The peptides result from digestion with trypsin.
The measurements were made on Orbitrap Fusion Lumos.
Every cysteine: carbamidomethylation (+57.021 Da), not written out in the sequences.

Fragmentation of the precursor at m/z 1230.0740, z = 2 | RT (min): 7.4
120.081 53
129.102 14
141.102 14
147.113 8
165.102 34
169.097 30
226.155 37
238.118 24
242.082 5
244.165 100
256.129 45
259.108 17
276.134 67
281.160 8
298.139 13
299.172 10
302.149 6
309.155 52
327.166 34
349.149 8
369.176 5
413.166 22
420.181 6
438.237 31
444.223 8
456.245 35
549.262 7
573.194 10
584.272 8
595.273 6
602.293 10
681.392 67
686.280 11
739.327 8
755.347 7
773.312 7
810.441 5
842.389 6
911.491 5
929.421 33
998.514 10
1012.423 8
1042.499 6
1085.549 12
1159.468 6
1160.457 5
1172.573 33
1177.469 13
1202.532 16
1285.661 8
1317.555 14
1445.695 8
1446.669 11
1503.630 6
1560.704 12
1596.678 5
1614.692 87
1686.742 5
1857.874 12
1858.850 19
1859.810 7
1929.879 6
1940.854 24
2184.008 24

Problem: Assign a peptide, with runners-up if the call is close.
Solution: FQPASAPAEDCISSSTEPKPDPK
Assignment confidence: very strong

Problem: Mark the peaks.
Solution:
- 120.081: F immonium
- 129.102: y1-18
- 141.102: int PA-28
- 147.113: y1
- 169.097: int PA
- 226.155: y2-18
- 238.118: int PAS-18
- 244.165: y2
- 256.129: int PAS
- 259.108: b2-17
- 276.134: b2
- 298.139: int PAE
- 327.166: int PASA
- 369.176: int APAE
- 413.166: int PAED
- 438.237: y4-18
- 444.223: b4
- 456.245: y4
- 573.194: int PAEDC
- 602.293: b6
- 681.392: y6
- 686.280: int PAEDCI
- 810.441: y7
- 929.421: y17^2
- 998.514: y9
- 1085.549: y10
- 1172.573: y11
- 1285.661: y12
- 1445.695: y13
- 2184.008: y21

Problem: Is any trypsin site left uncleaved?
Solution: There are none.

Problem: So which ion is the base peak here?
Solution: The identity of the m/z 244.165 peak is y2: the last 2 residues (PK), charge 1+.

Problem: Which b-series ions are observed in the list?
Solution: b2, b4 and b6.

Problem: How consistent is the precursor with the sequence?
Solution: With a calculated m/z of 1230.0734, the error comes to +0.5 ppm.